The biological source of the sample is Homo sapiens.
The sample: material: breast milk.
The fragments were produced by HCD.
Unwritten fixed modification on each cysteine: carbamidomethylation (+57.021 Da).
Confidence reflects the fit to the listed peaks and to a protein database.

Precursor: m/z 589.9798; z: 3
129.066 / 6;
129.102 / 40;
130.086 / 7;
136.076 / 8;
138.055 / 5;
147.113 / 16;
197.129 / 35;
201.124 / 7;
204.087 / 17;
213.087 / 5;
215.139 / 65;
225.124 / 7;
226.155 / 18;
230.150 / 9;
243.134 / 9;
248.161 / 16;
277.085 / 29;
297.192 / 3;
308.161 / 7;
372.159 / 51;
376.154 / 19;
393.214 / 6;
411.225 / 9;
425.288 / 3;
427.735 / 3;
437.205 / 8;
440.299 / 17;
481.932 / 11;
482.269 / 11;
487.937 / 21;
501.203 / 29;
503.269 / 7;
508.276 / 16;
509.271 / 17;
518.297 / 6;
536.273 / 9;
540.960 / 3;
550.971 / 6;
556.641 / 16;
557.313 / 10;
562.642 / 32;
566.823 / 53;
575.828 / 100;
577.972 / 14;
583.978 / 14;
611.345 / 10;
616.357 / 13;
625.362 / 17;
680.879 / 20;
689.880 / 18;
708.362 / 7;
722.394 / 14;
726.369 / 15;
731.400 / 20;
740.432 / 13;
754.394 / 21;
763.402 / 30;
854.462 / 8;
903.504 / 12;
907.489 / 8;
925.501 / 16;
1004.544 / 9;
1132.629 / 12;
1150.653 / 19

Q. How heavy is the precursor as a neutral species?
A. By the relation M = (m/z − 1.00728) × 3, M is 1766.918 Da.

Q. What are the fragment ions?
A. 147.113 [y1 +K], 248.161 [y2 +T], 411.225 [y3 +Y], 611.345 [y5 +TV], 726.369 [y6 +D], 854.462 [y7 +K], 427.735 [y7²⁺], 925.501 [y8 +A], 1150.653 [y10 +PK], 575.828 [y10²⁺], 625.362 [y11²⁺ +V], 689.880 [y12²⁺ +E], 763.402 [y13²⁺ +M[Oxidation]], 509.271 [y13³⁺], 243.134 [b2 +EI], 129.102 [y1-H2O], 130.086 [y1-NH3], 230.150 [y2-H2O], 393.214 [y3-H2O], 708.362 [y6-H2O], 907.489 [y8-H2O], 518.297 [y9-H2O²⁺], 1132.629 [y10-H2O], 566.823 [y10-H2O²⁺], 616.357 [y11-H2O²⁺], 680.879 [y12-H2O²⁺], 731.400 [y13-CH4SO²⁺], 754.394 [y13-H2O²⁺], 225.124 [b2-H2O], 372.159 [b3-H2O], 501.203 [b4-H2O], 215.139 [a2], 583.978 [parent-H2O³⁺], 197.129 [int(VP)], 201.124 [int(TV)], 226.155 [int(PK)], 277.085 [int(M[Oxidation]E)], 297.192 [int(PKA)], 376.154 [int(M[Oxidation]EV)], 425.288 [int(PKAK)], 136.076 [immonium Y]

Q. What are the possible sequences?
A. EIM[Oxidation]EVPKAKDTVYTK
Match confidence: near certain, 99%